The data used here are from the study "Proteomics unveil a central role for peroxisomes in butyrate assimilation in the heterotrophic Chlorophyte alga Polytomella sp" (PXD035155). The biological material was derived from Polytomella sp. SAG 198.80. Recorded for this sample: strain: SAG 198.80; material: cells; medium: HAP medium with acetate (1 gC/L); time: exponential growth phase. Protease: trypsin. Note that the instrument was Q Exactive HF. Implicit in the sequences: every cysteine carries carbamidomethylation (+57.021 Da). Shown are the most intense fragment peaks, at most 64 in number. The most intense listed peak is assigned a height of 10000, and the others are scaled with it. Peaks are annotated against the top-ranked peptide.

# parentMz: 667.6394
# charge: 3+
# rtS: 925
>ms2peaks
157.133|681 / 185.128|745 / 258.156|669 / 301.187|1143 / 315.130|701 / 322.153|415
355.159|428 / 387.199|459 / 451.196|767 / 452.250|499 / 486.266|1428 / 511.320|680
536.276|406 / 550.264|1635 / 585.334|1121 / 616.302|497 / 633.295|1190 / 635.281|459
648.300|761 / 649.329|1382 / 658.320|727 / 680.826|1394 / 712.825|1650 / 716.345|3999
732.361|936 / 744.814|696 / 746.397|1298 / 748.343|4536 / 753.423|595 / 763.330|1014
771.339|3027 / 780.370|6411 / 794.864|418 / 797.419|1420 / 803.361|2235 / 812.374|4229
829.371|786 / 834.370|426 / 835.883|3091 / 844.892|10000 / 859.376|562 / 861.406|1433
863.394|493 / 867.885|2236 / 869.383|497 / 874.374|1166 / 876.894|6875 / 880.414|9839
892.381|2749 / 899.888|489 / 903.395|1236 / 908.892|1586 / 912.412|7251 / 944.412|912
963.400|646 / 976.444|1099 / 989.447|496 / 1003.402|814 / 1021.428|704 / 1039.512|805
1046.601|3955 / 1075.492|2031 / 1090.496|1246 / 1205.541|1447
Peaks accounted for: a(2) at 157.13, b(2) at 185.13, y(2)-CH4SO at 258.16, y(2) at 322.15, y(3)-CH4SO at 387.20, y(3) at 451.20, y(4)-CH4SO at 486.27, y(4) at 550.26, y(5)-CH4SO at 585.33, y(5) at 649.33, y(12)-H2O^2+ at 771.34, y(7)-CH4SO at 861.41, y(14)-CH4SO^2+ at 876.89, y(14)-H2O^2+ at 899.89, y(14)^2+ at 908.89, y(15)-CH4SO^2+ at 912.41, y(15)^2+ at 944.41, y(8)-CH4SO at 976.44, b(10) at 1205.54
Shortlist: {"LAEQAERYDEM[+15.9949]VVEM[+15.9949]R": 0.90}
Formula: C82H133N23O31S2; Theoretical neutral mass: 1999.8979 Da; Bonds covered: 7 of 15; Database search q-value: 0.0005; Protein: 14-3-3 domain-containing protein (PPAR00522_LOCUS3004, A0A7S0YEX3); Location: 16-31; Residues the ladder does not order: E3-E10, M15-R16